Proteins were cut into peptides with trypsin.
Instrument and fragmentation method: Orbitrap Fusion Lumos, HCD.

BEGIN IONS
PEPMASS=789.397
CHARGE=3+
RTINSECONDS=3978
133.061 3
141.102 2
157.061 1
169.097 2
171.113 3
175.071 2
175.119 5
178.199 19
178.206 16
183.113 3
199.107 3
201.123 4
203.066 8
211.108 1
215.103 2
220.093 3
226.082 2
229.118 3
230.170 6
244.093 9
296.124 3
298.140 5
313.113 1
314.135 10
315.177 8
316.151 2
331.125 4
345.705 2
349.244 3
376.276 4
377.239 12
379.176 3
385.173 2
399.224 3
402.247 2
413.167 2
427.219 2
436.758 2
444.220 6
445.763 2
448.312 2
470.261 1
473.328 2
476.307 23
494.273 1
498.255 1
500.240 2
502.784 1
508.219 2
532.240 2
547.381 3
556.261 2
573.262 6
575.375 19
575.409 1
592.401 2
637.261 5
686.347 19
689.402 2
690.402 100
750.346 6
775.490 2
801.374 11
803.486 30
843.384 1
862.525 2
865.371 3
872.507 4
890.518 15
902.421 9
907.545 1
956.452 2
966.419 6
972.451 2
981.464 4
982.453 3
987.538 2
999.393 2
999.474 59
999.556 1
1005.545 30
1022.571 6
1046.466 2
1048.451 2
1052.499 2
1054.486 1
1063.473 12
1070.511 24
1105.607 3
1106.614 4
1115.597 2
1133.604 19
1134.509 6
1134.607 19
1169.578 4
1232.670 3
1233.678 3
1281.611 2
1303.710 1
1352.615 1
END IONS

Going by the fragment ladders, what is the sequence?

Converting the precursor at m/z 789.397 (3+) to neutral mass gives 2365.169 Da.

The y-ion series, read from the C-terminus, with a start of 19.018 (water plus a proton):
y1 175.119: +156.101 = R
y3 379.176: +204.057 = perhaps G + M(+15.99) (order unknown)
y4 508.219: +129.043 = E
y5 637.261: +129.042 = E
y6 750.346: +113.085 = L/I
y7 865.371: +115.025 = D
y8 966.419: +101.048 = T
y9 1063.473: +97.054 = P
y10 1134.509: +71.036 = A
From the final y ion to the full peptide (MH+): 1231.67 = a gap of unknown composition

With a proton (1.007) as the starting point, the b ladder from the N-terminus reads:
b1 377.239: +376.232 = F with the terminal +229.16
b2 476.307: +99.068 = V
b3 575.375: +99.068 = V
b4 690.402: +115.027 = D
b5 803.486: +113.084 = L/I
b6 890.518: +87.032 = S
b7 1005.545: +115.027 = D
b8 1133.604: +128.059 = Q
b9 1232.670: +99.066 = V
b10 1303.710: +71.040 = A

Partial sequence: (tmt)-FVVDLSDQVAPTDLEE[204.057]R. Each L may be isoleucine.

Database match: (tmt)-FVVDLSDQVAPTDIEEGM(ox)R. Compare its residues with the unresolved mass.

204.057 = GM(ox) (calculated 204.057)
The whole peptide comes to 2365.167 Da, against 2365.169 measured.

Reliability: very strong
Fragment annotation: 175.12 = y1; 379.18 = y3; 508.22 = y4; 637.26 = y5; 750.35 = y6; 865.37 = y7; 966.42 = y8; 1063.47 = y9; 532.24 = y9 2+; 1134.51 = y10; 377.24 = b1; 476.31 = b2; 575.38 = b3; 690.40 = b4; 803.49 = b5; 890.52 = b6; 1005.55 = b7; 1133.60 = b8; 1232.67 = b9; 1303.71 = b10; 315.18 = y3-CH4SO; 444.22 = y4-CH4SO; 573.26 = y5-CH4SO; 686.35 = y6-CH4SO; 801.37 = y7-CH4SO; 902.42 = y8-CH4SO; 999.47 = y9-CH4SO; 500.24 = y9-CH4SO 2+; 1070.51 = y10-CH4SO; 1169.58 = y11-CH4SO; 872.51 = b6-H2O; 987.54 = b7-H2O; 1115.60 = b8-H2O; 349.24 = a1; 448.31 = a2; 547.38 = a3; 775.49 = a5; 862.53 = a6; 1105.61 = a8; 141.10 = internal AP-CO; 169.10 = internal AP; 171.11 = internal VA; 175.07 = internal SD-CO; 183.11 = internal LS-H2O; 199.11 = internal PT; 201.12 = internal LS; 203.07 = internal SD; 215.10 = internal VD; 229.12 = internal DL; 244.09 = internal DQ; 296.12 = internal PTD-H2O; 298.14 = internal DLS-H2O; 313.11 = internal SDQ-H2O; 314.14 = internal PTD; 316.15 = internal DLS; 331.13 = internal SDQ; 385.17 = internal APTD; 427.22 = internal PTDI; 556.26 = internal PTDIE; 230.17 = cleaved tag; 1106.61 = a8 13C; 1134.61 = b8 13C; 1233.68 = b9 13C